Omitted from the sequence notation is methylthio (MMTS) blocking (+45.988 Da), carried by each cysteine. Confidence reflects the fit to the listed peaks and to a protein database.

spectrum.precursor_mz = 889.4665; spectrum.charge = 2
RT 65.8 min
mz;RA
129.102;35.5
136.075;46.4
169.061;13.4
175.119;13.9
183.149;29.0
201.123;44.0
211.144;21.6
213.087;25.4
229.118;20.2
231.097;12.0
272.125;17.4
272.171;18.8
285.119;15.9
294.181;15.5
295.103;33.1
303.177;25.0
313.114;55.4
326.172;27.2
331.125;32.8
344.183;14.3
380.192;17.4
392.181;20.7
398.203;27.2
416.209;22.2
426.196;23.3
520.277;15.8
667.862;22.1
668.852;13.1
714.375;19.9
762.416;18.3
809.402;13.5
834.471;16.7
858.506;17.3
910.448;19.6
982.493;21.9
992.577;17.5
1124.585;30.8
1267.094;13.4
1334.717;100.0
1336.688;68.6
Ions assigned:
y1-H2O	129.102
b2-H2O	169.061
b4-H2O	313.114
b4	331.125
b5-H2O	426.196
y12++	667.862
y7	809.402
y8	910.448
y10	1124.585
y12	1334.717
Top candidate: EGGSIPITLTFEEVTGK, probability 0.90
Formula: C79H128N18O28
Calculated mass: 1776.9145 Da
Bond coverage: 5 of 16
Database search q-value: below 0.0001
From protein: LOW QUALITY PROTEIN: cytosolic non-specific dipeptidase-like (LOC103517370, A0A3Q0JA43)
Protein's organism: Diaphorina citri
Order taken from the database: E1-S4, P6-I7, T8-L9, F11-K17

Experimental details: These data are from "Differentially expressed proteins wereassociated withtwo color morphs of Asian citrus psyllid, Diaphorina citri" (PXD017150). The material is from Diaphorina citri. Digest: trypsin. MS/MS acquired on Q Exactive.